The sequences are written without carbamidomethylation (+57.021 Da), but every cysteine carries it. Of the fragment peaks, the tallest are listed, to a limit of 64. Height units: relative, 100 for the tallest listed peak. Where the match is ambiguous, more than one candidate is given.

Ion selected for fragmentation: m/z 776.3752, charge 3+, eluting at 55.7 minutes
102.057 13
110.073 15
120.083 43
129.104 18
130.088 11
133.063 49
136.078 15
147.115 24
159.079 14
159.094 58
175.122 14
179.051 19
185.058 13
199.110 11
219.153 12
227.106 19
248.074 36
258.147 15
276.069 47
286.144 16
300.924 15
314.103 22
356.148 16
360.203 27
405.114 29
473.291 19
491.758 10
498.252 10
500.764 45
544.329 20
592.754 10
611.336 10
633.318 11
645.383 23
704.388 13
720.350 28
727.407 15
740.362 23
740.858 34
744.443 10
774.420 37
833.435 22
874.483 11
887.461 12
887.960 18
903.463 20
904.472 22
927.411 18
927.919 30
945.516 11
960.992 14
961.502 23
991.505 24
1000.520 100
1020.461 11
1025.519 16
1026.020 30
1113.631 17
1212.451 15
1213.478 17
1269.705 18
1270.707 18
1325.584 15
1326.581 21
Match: KADLVEAFADEM(+15.99)SALSDEELK
Reliability: 0.90
Elemental formula: C99H159N23O39S; Calculated monoisotopic mass: 2326.0886 Da; Share of listed intensity explained: 18%; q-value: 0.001; Protein's organism: Brochothrix thermosphacta; Residues whose order the peaks leave open: K1-A7, D10-M12, D17-L20
Explained peaks: 102.057 immonium E, 120.083 immonium F, 129.104 y1-18, 130.088 y1-17, 147.115 y1, 633.318 y5, 720.350 y6, 727.407 b7, 833.435 y7, 874.483 b8, 904.472 y8, 945.516 b9, 991.505 y9

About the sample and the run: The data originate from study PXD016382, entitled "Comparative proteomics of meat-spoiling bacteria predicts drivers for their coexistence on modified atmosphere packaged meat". Recorded for this sample: material: bacterial cells; medium: meat simulation medium; time: exponential growth phase. The sample was digested using trypsin. Peptides were fragmented with HCD and the spectra were recorded on Q Exactive HF-X.